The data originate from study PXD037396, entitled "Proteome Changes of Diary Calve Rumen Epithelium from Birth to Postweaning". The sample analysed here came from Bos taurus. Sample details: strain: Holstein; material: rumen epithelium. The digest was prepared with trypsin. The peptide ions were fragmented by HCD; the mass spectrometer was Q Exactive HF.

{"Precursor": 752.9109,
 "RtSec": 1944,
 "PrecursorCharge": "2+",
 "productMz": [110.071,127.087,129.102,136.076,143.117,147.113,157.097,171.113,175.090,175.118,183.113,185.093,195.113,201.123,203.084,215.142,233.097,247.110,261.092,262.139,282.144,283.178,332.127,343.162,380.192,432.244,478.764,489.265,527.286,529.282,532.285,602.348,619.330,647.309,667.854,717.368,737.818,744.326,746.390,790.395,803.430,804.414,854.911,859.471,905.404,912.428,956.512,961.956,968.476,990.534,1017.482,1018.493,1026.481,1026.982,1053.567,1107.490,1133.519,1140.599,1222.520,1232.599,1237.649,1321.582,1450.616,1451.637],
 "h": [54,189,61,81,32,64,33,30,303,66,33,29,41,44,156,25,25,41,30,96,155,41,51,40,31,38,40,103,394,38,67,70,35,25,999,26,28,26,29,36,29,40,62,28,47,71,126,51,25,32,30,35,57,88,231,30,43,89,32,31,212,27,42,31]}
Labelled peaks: 175.118 y1, 532.285 y5, 647.309 y6, 859.471 y8, 956.512 y9, 478.764 y9²⁺, 1053.567 y10, 527.286 y10²⁺, 1140.599 y11, 1237.649 y12, 619.330 y12²⁺, 667.854 y13²⁺, 171.113 b2, 143.117 a2, 157.097 int PS-CO, 185.093 int PS, 195.113 int PP, 282.144 int PPS
Top hit: GLPPSPPIVDTAQGR
How sure: 99%
PTMs: none
Mass error: +1.8 ppm
Cleavages seen: 9 of 14
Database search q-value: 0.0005
Protein: Carboxylic ester hydrolase (BREH1, F6RL89)
Neutral mass: 1503.807 Da
Termini: one end was not made by the enzyme
Order taken from the database: G1-L2, I8-V9, T11-G14